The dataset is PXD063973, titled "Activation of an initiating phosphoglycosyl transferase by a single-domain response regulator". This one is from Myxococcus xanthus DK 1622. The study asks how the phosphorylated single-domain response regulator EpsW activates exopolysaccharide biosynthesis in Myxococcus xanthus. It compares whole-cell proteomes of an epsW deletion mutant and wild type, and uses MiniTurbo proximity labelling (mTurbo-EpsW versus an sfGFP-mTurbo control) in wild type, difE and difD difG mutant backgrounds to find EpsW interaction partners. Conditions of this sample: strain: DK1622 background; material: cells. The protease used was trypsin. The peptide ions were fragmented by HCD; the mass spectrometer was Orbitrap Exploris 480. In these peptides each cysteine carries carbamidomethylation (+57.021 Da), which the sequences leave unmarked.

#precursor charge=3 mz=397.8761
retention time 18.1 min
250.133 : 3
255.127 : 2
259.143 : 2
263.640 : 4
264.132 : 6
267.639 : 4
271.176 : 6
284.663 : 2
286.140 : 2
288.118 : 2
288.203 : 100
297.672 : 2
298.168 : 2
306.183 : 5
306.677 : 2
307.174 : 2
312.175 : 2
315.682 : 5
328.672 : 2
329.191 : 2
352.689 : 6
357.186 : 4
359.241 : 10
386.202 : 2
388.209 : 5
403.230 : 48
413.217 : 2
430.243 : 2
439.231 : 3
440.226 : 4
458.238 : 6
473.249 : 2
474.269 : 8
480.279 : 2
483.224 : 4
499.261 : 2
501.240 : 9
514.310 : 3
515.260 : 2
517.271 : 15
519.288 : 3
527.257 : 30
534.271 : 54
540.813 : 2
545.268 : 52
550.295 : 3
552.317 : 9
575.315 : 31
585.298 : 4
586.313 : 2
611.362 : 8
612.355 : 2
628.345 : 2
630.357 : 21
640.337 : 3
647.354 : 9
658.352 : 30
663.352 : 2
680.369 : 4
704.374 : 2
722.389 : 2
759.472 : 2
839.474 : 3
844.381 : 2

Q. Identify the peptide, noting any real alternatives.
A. ARETSLMDLR - 0.99

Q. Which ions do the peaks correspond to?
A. y(2) (288.203), y(4) (534.271), b(5) (545.268), y(3) (403.230), b(5)-H2O (527.257), b(6) (658.352), a(6) (630.357), a(5) (517.271), y(5) (647.354), b(4) (458.238), y(2)-NH3 (271.176), b(5)-H2O++ (264.132), y(4)++ (267.639), b(4)-H2O (440.226), b(3) (357.186), b(6)-H2O (640.337), a(4) (430.243), y(3)-NH3 (386.202), a(3) (329.191)

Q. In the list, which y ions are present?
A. y2, y3, y4 and y5.